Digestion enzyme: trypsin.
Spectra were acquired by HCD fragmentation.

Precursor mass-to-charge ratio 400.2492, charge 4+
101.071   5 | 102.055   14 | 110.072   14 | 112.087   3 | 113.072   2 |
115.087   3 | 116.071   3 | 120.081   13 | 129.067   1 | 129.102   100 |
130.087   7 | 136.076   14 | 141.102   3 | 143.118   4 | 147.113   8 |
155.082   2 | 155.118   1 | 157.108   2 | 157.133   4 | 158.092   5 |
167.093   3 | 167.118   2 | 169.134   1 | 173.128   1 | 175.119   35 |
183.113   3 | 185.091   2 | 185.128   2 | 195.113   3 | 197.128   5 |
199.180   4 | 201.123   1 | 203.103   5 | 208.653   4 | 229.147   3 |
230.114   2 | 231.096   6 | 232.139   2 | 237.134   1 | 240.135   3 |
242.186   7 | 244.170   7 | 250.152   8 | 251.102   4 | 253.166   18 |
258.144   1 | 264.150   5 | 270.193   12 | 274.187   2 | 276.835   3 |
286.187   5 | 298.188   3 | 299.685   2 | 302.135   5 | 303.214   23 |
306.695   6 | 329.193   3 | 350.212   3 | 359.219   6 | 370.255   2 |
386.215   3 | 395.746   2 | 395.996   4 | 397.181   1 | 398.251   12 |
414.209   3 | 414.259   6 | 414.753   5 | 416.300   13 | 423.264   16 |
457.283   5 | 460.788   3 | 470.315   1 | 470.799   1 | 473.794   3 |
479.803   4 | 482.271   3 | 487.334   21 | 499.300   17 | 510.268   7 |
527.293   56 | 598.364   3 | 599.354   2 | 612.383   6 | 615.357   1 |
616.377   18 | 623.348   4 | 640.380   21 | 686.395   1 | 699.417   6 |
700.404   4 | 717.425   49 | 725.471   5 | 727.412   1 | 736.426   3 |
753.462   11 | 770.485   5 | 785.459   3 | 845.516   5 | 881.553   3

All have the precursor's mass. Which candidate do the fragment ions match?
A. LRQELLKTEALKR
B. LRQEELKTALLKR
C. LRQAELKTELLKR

Choice A, LRQELLKTEALKR. Matched b and y ions by option: 19 for A, 8 for B and 6 for C.

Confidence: confident, 99%
Labelled peaks:
| m/z | ion |
|---|---|
| 101.07 | imm. Q |
| 102.06 | imm. E |
| 112.09 | imm. R-NH3 |
| 157.11 | y1-H2O |
| 157.13 | internal AL-CO |
| 158.09 | y1-NH3 |
| 175.12 | y1 |
| 185.13 | internal AL |
| 203.10 | internal TE-CO |
| 208.65 | y3++ |
| 231.10 | internal TE |
| 242.19 | internal LK |
| 244.17 | y4++ |
| 253.17 | b2-NH3 |
| 264.15 | b4++ |
| 270.19 | b2 |
| 286.19 | y2-NH3 |
| 299.69 | y5-H2O++ |
| 302.14 | internal TEA |
| 303.21 | y2 |
| 350.21 | y6-H2O++ |
| 359.22 | y6++ |
| 370.26 | a3 |
| 395.75 | precursor-H2O++++ |
| 396.00 | precursor-NH3++++ |
| 398.25 | b3 |
| 414.21 | internal RQE |
| 414.26 | y7-H2O++ |
| 414.75 | y7-NH3++ |
| 416.30 | y3 |
| 423.26 | y7++ |
| 470.80 | y8-H2O++ |
| 479.80 | y8++ |
| 487.33 | y4 |
| 499.30 | a4 |
| 510.27 | b4-NH3 |
| 527.29 | b4 |
| 598.36 | y5-H2O |
| 599.35 | y5-NH3 |
| 612.38 | a5 |
| 616.38 | y5 |
| 623.35 | b5-NH3 |
| 640.38 | b5 |
| 699.42 | y6-H2O |
| 700.40 | y6-NH3 |
| 717.43 | y6 |
| 725.47 | a6 |
| 753.46 | b6 |
| 845.52 | y7 |
| 881.55 | b7 |